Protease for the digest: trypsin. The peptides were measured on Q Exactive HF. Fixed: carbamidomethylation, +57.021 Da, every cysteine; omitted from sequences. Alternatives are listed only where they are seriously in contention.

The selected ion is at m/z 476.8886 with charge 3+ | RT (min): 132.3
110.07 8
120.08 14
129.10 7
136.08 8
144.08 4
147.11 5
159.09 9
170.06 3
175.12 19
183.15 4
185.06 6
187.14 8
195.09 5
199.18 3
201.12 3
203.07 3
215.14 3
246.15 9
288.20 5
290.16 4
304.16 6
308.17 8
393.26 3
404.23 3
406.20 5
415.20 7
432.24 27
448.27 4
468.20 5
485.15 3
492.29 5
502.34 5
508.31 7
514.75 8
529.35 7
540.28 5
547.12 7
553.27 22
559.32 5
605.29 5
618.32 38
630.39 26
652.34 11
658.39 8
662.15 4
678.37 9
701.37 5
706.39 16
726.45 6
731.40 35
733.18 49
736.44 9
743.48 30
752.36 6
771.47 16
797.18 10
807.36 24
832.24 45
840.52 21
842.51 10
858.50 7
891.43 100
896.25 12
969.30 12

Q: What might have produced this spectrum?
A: DDLGHCIWWAR
P(correct): 0.99

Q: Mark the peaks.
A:
- 110.07: immonium H
- 159.09: immonium W
- 175.12: y1
- 203.07: a2
- 246.15: y2
- 308.17: internal-LGH
- 432.24: y3
- 468.20: internal-LGHC
- 514.75: y7²⁺
- 618.32: y4
- 731.40: y5
- 891.43: y6

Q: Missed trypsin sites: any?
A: No missed sites.

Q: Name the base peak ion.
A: Identity of m/z 891.43: y6 - the last 6 residues (CIWWAR), charge 1+.

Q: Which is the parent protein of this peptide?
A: Apical membrane antigen 1 domain-containing protein (TGRH88_057230, A0A7J6JT78, Toxoplasma gondii), residues 180 to 190.